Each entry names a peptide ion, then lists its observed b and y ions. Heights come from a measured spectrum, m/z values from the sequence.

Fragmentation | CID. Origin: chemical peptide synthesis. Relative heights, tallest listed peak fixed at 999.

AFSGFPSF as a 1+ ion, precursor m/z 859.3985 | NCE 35
1) 253.118,50 y2
2) 350.171,999 y3
3) 363.166,50 b4
4) 497.239,240 y4
5) 510.235,859 b5
6) 554.261,70 y5
7) 607.287,140 b6
8) 694.320,839 b7

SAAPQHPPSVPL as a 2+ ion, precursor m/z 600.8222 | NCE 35
1) 229.155,380 y2
2) 230.114,50 b3
3) 328.223,20 y3
4) 455.225,10 b5
5) 486.269,370 y9^2+
6) 486.749,230 b10^2+
7) 521.788,240 y10^2+
8) 535.275,70 b11^2+
9) 557.306,30 y11^2+
10) 592.284,90 b6
11) 609.361,50 y6
12) 746.420,30 y7
13) 873.421,30 b9
14) 874.478,10 y8
15) 971.531,100 y9
16) 972.490,999 b10

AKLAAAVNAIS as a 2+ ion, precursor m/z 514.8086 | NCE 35
1) 200.139,42 b2
2) 219.134,62 y2
3) 313.223,31 b3
4) 370.227,52 b8^2+
5) 384.261,135 b4
6) 404.214,239 y4
7) 405.745,312 b9^2+
8) 455.298,198 b5
9) 462.287,999 b10^2+
10) 503.282,125 y5
11) 526.335,166 b6
12) 574.320,62 y6
13) 625.403,635 b7
14) 645.357,83 y7
15) 716.394,10 y8
16) 739.446,73 b8
17) 810.483,354 b9
18) 829.478,52 y9
19) 923.567,135 b10

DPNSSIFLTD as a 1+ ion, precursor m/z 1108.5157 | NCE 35
1) 414.162,20 b4
2) 501.194,10 b5
3) 608.329,10 y5
4) 614.278,120 b6
5) 761.346,280 b7
6) 782.393,20 y7
7) 874.430,999 b8
8) 896.436,40 y8
9) 975.478,769 b9
10) 993.489,20 y9